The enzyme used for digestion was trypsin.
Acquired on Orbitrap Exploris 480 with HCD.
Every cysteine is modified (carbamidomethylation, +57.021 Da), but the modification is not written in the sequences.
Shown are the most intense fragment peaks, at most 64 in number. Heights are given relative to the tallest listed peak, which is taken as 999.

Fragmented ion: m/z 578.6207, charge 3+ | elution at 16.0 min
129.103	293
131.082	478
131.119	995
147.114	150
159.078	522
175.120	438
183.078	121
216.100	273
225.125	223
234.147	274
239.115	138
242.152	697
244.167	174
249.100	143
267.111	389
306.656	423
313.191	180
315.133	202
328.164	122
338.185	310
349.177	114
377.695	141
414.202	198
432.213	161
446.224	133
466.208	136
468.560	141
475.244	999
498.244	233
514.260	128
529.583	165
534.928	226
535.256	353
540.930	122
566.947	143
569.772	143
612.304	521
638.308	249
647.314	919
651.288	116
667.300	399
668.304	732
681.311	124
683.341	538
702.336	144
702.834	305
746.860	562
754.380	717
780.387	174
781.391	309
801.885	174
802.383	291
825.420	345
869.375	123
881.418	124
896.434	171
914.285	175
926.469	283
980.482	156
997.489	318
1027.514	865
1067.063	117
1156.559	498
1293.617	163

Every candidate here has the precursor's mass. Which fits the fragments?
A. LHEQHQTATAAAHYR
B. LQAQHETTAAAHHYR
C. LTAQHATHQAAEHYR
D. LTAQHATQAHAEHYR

B fits best.

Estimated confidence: secure, 99%
Marked peaks: y1 175.120; b2-17 225.125; int HE-28 239.115; b2 242.152; int HE-18 249.100; int HE 267.111; y4^2+ 306.656; b3 313.191; int QAQ 328.164; y2 338.185; y6^2+ 377.695; b8-18^2+ 446.224; int AQHE 466.208; y3 475.244; y13^3+ 498.244; y9^2+ 514.260; y14^3+ 540.930; y10-18^2+ 569.772; y4 612.304; y11-18^2+ 638.308; y11^2+ 647.314; y5 683.341; y12-18^2+ 702.336; y12-17^2+ 702.834; y13^2+ 746.860; y6 754.380; y14-18^2+ 801.885; y14-17^2+ 802.383; y7 825.420; y8 926.469; b9 980.482; y9 1027.514; y10 1156.559; y11 1293.617